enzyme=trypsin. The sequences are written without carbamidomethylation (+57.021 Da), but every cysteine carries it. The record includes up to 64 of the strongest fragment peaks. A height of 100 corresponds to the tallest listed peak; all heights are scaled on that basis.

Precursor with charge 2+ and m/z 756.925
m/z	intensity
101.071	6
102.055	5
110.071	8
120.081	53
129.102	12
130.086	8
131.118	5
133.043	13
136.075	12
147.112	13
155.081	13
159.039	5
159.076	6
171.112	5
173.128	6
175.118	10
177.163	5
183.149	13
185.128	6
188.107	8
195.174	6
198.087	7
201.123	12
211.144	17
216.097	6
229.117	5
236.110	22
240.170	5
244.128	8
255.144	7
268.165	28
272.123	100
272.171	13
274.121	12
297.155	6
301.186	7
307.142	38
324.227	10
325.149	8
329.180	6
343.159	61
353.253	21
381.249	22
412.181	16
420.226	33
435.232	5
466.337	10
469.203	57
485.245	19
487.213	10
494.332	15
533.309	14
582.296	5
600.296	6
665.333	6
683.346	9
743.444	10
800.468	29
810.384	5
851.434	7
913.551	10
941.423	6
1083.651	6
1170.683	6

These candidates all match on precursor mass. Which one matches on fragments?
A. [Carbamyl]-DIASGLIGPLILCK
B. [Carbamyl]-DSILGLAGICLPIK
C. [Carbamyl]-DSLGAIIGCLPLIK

A; [Carbamyl]-DIASGLIGPLILCK. For the b and y ions, the match counts are 14 for A, 4 for B and 7 for C.

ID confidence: 0.85
Assignments: 272.123 b2, 343.159 b3, 469.203 b5-H2O, 307.142 y2, 420.226 y3, 800.468 y7, 268.165 int. IGP, 381.249 int. LIGP, 211.144 int. PL, 412.181 b4-H2O, 533.309 y4, 183.149 int. PL-CO, 155.081 int. GP, 147.112 y1, 133.043 imm C(cam), 129.102 y1-H2O, 274.121 int. LC, 324.227 int. PLI, 913.551 y8, 487.213 b5, 743.444 y6, 244.128 a2, 325.149 b3-H2O, 130.086 y1-NH3, 198.087 int. ASG-H2O, 1170.683 y11, 159.076 int. AS, 329.180 int. IASG, 1083.651 y10, 216.097 int. ASG, 185.128 int. IA, 600.296 b6, 159.039 b1, 171.112 int. GL